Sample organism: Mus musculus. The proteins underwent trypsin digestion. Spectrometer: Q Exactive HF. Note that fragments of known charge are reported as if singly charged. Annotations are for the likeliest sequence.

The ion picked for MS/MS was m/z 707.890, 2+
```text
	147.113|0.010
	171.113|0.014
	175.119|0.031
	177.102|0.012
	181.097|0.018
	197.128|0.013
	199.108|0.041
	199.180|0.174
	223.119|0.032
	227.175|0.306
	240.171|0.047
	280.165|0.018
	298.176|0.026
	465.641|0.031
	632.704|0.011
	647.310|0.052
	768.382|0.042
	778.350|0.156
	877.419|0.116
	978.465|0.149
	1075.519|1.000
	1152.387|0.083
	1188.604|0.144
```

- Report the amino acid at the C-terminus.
  Arginine [R].

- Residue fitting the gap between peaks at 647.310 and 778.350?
  gap=131.040; residue=methionine (M); residue mass=131.040

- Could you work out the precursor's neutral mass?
  The value is 1413.765 Da, the product of (m/z − 1.00728) and 2.

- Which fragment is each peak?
  y1 175.12, y5 647.31, y6 778.35, y7 877.42, y8 978.47, y9 1075.52, y10 1188.60, b2 227.18, a2 199.18, internal PT-CO 171.11, internal PT-H2O 181.10, internal PT 199.11, internal PTV-H2O 280.17, internal PTV 298.18

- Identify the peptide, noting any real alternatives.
  * LLLPTVMNTQER (very strong)

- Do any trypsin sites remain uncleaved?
  Count: 0.

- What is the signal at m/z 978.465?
  m/z 978.465 corresponds to y8, i.e. the last 8 residues (TVMNTQER), charge 1+.

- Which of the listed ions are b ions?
  b2.

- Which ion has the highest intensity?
  Assignment for m/z 1075.519: y9, i.e. the last 9 residues (PTVMNTQER), charge 1+.